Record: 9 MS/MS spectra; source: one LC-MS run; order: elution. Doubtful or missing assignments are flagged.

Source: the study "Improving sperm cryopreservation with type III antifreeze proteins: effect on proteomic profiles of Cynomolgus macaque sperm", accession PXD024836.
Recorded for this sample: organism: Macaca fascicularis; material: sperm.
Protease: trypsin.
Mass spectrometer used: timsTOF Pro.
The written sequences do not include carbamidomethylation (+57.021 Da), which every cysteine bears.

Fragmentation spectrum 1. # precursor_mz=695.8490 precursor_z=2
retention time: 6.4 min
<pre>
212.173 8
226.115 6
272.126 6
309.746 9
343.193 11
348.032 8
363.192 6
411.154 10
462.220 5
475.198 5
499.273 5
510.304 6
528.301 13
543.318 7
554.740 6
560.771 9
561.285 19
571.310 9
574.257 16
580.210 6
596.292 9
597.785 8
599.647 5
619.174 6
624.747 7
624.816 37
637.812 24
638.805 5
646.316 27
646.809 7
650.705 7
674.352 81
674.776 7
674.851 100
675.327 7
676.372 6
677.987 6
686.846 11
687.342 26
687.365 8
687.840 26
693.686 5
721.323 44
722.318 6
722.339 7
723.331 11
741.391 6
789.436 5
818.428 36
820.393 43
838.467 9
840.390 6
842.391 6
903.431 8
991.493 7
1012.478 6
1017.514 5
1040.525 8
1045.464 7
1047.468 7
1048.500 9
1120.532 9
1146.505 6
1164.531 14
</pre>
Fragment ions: {"462.220": "y4", "561.285": "y5 +V", "721.323": "y6 +C", "820.393": "y7 +V", "991.493": "y8 +K[Carbamyl]", "1048.500": "y9 +G", "646.316": "y11^2 +KD", "343.193": "b3 +VKD", "571.310": "b5 +GK[Carbamyl]", "1146.505": "y10-NH3", "637.812": "y11-NH3^2", "543.318": "a5", "686.846": "parent-H2O^2", "687.342": "parent-NH3^2", "687.840": "parent-NH3^2 iso1"}
Peptide: VKDGK[Carbamyl]VCVSAER (confidence 40%)

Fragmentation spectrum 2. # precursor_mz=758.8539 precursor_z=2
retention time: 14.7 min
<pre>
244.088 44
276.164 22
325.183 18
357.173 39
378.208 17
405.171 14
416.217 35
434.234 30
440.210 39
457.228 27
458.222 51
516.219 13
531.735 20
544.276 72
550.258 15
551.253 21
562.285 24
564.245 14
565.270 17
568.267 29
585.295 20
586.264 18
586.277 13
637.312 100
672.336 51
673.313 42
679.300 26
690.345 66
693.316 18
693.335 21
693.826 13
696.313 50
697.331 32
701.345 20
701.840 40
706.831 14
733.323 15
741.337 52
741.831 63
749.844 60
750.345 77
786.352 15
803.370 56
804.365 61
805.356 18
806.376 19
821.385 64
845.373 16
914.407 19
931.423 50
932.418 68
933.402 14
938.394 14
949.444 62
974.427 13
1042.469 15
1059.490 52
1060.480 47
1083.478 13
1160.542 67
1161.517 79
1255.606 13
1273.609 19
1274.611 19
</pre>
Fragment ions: no ion series assigned
Peptide: not identified

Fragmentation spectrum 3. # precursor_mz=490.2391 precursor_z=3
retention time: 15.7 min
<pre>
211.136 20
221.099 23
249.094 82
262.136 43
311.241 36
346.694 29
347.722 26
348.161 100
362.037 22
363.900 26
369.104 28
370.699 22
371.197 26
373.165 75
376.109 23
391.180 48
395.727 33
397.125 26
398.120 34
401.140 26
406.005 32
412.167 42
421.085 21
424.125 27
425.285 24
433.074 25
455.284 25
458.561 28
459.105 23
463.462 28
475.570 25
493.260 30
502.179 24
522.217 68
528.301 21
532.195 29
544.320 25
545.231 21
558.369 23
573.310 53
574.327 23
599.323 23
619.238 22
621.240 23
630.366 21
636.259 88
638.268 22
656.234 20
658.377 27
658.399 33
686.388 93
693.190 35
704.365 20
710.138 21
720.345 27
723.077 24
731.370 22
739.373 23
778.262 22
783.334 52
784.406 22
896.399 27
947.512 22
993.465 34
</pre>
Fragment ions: {"262.136": "y2 +DK", "391.180": "y3 +E", "522.217": "y4 +M", "636.259": "y5 +N", "783.334": "y6 +F", "896.399": "y7 +L", "993.465": "y8 +P", "249.094": "b2 +[Glu->pyro-Glu]-EH", "348.161": "b3 +V", "573.310": "b5 +KP", "686.388": "b6 +L", "947.512": "b8 +FN", "373.165": "y3-H2O", "619.238": "y5-NH3", "221.099": "a2", "658.399": "a6"}
Peptide: [Glu->pyro-Glu]-EHVKPLFNMEDK (confidence 65%)

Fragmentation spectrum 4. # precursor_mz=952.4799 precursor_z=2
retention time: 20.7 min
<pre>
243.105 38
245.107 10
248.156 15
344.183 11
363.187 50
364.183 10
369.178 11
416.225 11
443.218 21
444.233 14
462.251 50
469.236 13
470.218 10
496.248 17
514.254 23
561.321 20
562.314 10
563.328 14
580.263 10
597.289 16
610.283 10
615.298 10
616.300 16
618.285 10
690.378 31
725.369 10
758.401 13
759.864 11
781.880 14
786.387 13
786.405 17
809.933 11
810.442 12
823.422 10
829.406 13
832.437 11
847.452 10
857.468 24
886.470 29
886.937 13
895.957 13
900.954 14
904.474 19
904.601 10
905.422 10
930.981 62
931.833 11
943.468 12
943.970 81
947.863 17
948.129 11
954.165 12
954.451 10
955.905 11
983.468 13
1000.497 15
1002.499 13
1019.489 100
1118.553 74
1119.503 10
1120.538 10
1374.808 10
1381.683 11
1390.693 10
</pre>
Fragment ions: {"248.156": "y2 +TK", "363.187": "y3 +D", "462.251": "y4 +V", "561.321": "y5 +V", "847.452": "y8 +GTQ", "904.474": "y9 +G", "1019.489": "y10 +D", "1118.553": "y11 +V", "1390.693": "y13 +TK[Carbamyl]", "243.105": "b2 +NQ", "443.218": "b4 +VT", "514.254": "b5 +A", "615.298": "b6 +T", "786.405": "b7 +K[Carbamyl]", "1000.497": "b9 +VD", "886.470": "y9-H2O", "444.233": "y9-NH3^2", "886.937": "y17-NH3^2", "496.248": "b5-H2O", "597.289": "b6-H2O", "983.468": "b9-NH3", "943.468": "parent-H2O^2", "943.970": "parent-NH3^2"}
Peptide: NQVTATK[Carbamyl]VDGGTQVVDTK (confidence 90%)
Precursor mass error: -10.2 ppm

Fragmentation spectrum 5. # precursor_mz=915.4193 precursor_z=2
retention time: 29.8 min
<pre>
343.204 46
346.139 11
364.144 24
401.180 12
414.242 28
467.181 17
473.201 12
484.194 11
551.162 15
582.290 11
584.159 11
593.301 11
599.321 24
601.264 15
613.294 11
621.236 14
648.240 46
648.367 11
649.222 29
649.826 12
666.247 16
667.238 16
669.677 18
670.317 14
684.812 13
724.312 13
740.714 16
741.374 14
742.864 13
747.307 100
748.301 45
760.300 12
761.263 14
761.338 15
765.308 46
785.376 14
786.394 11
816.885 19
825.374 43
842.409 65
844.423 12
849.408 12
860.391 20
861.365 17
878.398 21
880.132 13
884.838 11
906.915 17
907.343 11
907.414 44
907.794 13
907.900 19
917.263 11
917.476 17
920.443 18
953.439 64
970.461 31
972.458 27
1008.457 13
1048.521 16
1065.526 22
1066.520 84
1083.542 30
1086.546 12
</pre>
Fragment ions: {"343.204": "y3 +PAR", "414.242": "y4 +A", "599.321": "y6 +GQ", "785.376": "y8 +GE", "842.409": "y9 +G", "970.461": "y10 +Q", "1083.542": "y11 +L", "742.864": "y15^2", "346.139": "b3 +[Glu->pyro-Glu]-EAY", "648.240": "b6 +MGN", "747.307": "b7 +V", "860.391": "b8 +L", "582.290": "y6-NH3", "825.374": "y9-NH3", "953.439": "y10-NH3", "1065.526": "y11-H2O", "1066.520": "y11-NH3", "906.915": "parent-NH3^2"}
Peptide: [Glu->pyro-Glu]-EAYMGNVLQGGEGQAPAR (confidence 35%)

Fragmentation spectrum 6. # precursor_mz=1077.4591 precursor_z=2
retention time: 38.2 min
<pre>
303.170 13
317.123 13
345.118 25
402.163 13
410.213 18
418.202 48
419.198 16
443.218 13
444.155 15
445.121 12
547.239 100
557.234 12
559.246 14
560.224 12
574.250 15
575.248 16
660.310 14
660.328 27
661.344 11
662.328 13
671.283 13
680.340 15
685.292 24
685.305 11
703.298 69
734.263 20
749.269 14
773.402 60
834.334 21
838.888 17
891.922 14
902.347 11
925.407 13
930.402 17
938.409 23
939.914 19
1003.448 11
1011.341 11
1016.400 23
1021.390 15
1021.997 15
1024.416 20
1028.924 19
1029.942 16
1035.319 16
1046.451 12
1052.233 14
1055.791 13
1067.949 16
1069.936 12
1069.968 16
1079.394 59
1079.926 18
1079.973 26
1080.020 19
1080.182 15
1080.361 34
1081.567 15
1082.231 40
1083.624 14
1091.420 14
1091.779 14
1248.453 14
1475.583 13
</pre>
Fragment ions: {"303.170": "y2 +QR", "418.202": "y3 +D", "547.239": "y4 +E", "660.328": "y5 +L", "773.402": "y6 +L", "660.310": "y10^2", "575.248": "b5", "703.298": "b6 +Q", "834.334": "b7 +M", "1091.420": "b9 +EQ", "930.402": "y15-NH3^2", "1003.448": "y16-H2O^2", "444.155": "b4-H2O", "557.234": "b5-H2O", "685.292": "b6-H2O", "1475.583": "b12-H2O", "1067.949": "parent-H2O^2"}
Peptide: EM[Oxidation]GQLQMEQCELLEDQR via the M+1 peak (confidence 85%)

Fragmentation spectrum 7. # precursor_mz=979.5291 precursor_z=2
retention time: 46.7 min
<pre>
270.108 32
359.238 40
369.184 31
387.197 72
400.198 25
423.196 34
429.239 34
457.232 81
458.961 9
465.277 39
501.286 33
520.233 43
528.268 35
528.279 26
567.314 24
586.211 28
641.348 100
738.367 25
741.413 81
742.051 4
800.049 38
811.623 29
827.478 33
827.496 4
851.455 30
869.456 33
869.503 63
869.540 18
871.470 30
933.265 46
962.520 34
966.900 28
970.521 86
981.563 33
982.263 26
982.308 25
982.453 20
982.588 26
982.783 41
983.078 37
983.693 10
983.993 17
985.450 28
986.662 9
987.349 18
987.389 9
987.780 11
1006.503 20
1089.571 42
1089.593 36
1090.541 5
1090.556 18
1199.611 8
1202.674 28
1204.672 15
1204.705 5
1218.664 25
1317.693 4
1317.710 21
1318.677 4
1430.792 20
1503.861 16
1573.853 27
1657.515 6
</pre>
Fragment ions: {"359.238": "y3 +AIR", "741.413": "y7", "869.503": "y8 +K", "1089.593": "y10 +GY", "1202.674": "y11 +L", "1317.710": "y12 +D", "1430.792": "y13 +L", "457.232": "b5", "528.279": "b6 +A", "641.348": "b7 +L", "869.456": "b9 +DL", "1089.571": "b11 +GY", "827.478": "y16-H2O^2", "270.108": "b3-NH3", "369.184": "b4-NH3", "738.367": "b8-H2O", "851.455": "b9-H2O", "1199.611": "b12-H2O", "429.239": "a5", "970.521": "parent-H2O^2"}
Peptide: ASQVAALDLGYKPGVEAIR (confidence 90%)
Precursor mass error: -10.0 ppm

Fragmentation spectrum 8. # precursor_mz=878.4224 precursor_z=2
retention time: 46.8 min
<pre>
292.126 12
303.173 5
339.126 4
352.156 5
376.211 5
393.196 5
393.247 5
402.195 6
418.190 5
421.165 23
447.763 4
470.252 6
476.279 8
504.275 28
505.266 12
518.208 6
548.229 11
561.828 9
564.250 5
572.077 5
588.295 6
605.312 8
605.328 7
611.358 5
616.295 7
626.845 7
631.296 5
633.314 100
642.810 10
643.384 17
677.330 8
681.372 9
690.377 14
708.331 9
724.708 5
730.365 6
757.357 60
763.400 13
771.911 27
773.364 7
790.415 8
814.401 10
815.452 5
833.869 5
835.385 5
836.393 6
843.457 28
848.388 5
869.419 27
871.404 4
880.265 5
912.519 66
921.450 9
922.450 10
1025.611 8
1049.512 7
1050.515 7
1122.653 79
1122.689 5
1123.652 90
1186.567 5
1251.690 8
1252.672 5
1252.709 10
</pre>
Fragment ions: {"564.250": "y4", "677.330": "y5 +L", "790.415": "y6 +L", "921.450": "y7 +M", "1049.512": "y8 +Q", "1186.567": "y9 +H", "757.357": "y12^2 +PET", "835.385": "b7", "869.419": "parent-H2O^2", "922.450": "y7 iso1", "1050.515": "y8 iso1"}
Peptide: ELPETHQMLLQTCR (confidence 90%)
Precursor mass error: -8.0 ppm

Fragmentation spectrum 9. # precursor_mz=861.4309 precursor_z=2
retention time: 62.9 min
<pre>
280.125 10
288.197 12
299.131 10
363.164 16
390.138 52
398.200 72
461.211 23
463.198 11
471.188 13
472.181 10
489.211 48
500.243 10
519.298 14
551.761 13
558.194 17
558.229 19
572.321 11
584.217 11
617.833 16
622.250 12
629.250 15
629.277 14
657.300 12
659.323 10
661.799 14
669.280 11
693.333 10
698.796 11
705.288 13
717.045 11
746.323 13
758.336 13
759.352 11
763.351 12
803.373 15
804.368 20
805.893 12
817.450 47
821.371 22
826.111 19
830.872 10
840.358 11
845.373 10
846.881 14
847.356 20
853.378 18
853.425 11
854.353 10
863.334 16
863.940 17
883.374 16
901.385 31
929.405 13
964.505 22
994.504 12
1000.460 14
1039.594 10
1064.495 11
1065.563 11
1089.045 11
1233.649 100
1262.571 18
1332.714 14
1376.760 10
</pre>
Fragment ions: {"817.450": "y7", "964.505": "y8 +F", "1065.563": "y9 +T", "1233.649": "y11 +PA", "1332.714": "y12 +V", "390.138": "b3 +TQC", "489.211": "b4 +V", "657.300": "b6 +PA", "758.336": "b7 +T", "471.188": "b4-H2O", "472.181": "b4-NH3", "461.211": "a4"}
Peptide: TQCVPATFPLVFN[Deamidated]AR (confidence 60%)